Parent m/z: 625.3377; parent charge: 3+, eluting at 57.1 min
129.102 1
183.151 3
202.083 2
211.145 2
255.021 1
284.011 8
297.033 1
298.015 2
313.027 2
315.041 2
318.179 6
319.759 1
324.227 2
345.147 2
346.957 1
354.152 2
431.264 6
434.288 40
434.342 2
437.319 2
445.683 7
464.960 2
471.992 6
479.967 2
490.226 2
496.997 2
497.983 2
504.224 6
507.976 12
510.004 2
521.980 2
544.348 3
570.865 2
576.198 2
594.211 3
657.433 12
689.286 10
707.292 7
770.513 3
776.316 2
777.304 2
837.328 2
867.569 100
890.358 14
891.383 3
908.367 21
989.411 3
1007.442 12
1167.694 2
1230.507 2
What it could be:
* M[Oxidation]TDETISNVPILILGNK, 0.99
Calculated mass: 1872.9867 Da
Cleavages seen: 9 of 16
Source protein: Small COPII coat GTPase SAR1A (SAR1A, Q9NR31)
Protein positions: 119-135
Species: Homo sapiens
Order taken from the database: M1-T5, S7-N8, G15-K17
Peaks accounted for: 129.102 is y(1)-H2O | 183.151 is internal PI-CO | 202.083 is internal SN | 211.145 is internal PI | 318.179 is y(3) | 324.227 is internal PIL | 431.264 is y(4) | 434.288 is y(8)^2 | 544.348 is y(5) | 576.198 is b(5)-H2O | 594.211 is b(5) | 657.433 is y(6) | 689.286 is b(6)-H2O | 707.292 is b(6) | 770.513 is y(7) | 776.316 is b(7)-H2O | 867.569 is y(8) | 890.358 is b(8)-H2O | 908.367 is b(8) | 1007.442 is b(9)

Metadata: Sample origin: Homo sapiens. Precursors were fragmented using HCD.